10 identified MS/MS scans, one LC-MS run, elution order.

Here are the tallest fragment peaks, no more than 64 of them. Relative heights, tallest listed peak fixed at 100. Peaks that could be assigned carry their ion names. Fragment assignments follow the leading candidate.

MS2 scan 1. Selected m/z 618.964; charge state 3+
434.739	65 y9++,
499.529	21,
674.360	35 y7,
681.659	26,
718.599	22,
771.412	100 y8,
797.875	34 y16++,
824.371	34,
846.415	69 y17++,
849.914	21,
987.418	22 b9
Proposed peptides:
- YPDDRDGPAPPGNVGATR (0.90)

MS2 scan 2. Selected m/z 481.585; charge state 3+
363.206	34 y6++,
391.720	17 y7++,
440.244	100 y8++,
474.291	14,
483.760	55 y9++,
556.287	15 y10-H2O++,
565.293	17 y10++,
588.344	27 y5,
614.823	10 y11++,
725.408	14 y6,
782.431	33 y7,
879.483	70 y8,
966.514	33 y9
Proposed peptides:
- DVVYSPGHNLSVR (0.99)

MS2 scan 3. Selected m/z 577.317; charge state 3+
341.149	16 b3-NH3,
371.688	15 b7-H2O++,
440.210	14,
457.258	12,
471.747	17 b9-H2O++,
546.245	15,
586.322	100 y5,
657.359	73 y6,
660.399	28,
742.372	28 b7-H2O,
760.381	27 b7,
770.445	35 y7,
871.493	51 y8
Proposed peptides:
- NKDSTITVTLAPENVK (0.90)

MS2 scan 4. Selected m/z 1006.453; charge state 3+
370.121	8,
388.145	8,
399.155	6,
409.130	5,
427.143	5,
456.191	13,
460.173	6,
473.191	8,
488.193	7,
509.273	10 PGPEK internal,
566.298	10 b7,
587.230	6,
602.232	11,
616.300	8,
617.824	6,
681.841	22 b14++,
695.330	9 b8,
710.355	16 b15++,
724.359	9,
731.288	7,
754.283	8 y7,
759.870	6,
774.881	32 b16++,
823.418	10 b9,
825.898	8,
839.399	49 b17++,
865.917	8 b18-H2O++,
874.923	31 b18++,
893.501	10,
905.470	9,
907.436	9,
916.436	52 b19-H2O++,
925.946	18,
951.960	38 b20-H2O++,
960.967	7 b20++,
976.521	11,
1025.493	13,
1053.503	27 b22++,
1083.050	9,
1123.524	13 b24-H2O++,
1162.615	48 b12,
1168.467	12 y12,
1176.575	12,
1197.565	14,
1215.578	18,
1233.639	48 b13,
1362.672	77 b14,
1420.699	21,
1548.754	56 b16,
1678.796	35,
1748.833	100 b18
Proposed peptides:
- VSAGPGPEKPLEAEGEEATAQGSAEEESSSS (0.90)

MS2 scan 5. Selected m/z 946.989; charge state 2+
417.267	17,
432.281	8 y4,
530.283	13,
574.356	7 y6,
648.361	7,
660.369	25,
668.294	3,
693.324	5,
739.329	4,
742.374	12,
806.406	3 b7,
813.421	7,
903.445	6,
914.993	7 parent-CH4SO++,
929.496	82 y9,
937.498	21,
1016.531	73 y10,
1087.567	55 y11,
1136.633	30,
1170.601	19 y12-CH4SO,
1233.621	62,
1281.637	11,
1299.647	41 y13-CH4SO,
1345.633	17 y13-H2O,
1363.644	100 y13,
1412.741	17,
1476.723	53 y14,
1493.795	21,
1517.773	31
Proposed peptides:
- GLVFIEM[Oxidation]ASPEEAATALK (0.90)

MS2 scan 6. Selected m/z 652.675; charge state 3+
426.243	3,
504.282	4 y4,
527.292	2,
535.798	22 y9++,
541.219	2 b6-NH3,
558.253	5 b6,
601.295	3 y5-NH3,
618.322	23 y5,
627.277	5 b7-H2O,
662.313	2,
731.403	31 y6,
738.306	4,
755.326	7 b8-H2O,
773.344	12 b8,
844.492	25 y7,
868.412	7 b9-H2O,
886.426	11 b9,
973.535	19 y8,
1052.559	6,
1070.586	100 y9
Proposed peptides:
- ASGLNDSQIPEILNEISR (0.90)

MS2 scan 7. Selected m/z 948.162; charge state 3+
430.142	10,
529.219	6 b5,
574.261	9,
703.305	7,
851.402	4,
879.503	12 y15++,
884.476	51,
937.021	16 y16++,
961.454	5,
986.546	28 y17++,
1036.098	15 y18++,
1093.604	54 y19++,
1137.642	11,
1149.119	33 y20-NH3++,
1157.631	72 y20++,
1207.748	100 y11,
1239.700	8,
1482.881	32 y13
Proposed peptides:
- EDNAVQDVVDQFFQPVKPTLGQIVR (0.90)

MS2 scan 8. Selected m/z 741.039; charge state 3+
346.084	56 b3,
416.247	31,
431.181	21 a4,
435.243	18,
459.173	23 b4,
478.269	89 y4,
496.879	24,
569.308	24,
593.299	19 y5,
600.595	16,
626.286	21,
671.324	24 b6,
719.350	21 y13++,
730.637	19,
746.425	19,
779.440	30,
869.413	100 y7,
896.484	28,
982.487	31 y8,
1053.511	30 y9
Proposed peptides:
- DDDLLVLPTDAALFEDPSFK (0.90)

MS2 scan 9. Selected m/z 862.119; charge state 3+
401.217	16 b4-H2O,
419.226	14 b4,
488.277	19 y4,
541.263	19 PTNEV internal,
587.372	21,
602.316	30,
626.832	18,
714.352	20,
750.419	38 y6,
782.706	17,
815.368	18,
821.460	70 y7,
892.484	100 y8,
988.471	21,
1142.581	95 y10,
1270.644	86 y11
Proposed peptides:
- FALSIEPTNEVLQSYAAYVAELR (0.90)

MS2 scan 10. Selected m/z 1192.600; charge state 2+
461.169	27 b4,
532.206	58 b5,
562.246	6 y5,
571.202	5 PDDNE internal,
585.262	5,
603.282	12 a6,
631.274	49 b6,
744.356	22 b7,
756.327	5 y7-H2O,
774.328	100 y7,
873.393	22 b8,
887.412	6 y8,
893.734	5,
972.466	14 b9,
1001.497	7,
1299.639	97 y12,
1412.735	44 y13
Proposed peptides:
- [Gln->pyro-Glu]-QYADAVIEVLPTTLIPDDNEGK (0.90)

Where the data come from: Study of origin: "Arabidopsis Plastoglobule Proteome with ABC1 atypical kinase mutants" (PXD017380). organism=Arabidopsis thaliana. Experimental condition: strain: Col-0; time: 2.5 weeks growth; medium: soil, 16 hour photoperiod. enzyme=trypsin. Source instrument: Q Exactive.